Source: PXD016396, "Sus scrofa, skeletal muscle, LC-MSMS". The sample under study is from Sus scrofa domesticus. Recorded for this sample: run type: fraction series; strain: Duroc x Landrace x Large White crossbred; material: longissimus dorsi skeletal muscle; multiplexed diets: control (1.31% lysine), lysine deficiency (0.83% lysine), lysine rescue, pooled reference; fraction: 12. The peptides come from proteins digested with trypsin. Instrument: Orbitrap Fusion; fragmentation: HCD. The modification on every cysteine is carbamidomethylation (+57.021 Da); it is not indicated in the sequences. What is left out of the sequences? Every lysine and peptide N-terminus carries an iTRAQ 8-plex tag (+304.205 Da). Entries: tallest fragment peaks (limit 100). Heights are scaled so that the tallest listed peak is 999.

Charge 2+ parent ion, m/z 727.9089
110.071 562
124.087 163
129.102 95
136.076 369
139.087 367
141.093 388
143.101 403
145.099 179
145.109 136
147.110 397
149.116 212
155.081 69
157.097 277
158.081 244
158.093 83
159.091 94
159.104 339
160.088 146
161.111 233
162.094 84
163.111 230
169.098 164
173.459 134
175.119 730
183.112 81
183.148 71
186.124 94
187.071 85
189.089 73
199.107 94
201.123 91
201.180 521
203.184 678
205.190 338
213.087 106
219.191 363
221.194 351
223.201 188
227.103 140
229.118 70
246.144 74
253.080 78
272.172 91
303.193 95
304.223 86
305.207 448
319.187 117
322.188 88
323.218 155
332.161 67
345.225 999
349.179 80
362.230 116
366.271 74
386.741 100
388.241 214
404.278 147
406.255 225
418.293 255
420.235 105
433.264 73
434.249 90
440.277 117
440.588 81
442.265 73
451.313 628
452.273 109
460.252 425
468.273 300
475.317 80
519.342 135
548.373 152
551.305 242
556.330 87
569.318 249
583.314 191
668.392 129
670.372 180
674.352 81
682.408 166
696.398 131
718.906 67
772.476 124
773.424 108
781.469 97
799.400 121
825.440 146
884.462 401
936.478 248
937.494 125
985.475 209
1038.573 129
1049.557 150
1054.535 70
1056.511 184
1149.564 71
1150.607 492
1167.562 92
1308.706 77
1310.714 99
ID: TIYVVDN(deam)GLR - almost certain, 99%
Mods: deamidation on N7; Calculated monoisotopic mass: 1453.8083 Da; Error: -3.5 ppm; Share of listed intensity explained: 22%; Neutral mass: 1453.803 Da
Explained peaks:
immonium Y 136.076
y1-17 158.093
y1 175.119
y3 345.225
b1 406.255
y4 460.252
b2 519.342
y6 674.352
b3 682.408
prec-18(2+) 718.906
y7 773.424
b4 781.469
y8 936.478
y9 1049.557
b8-17 1150.607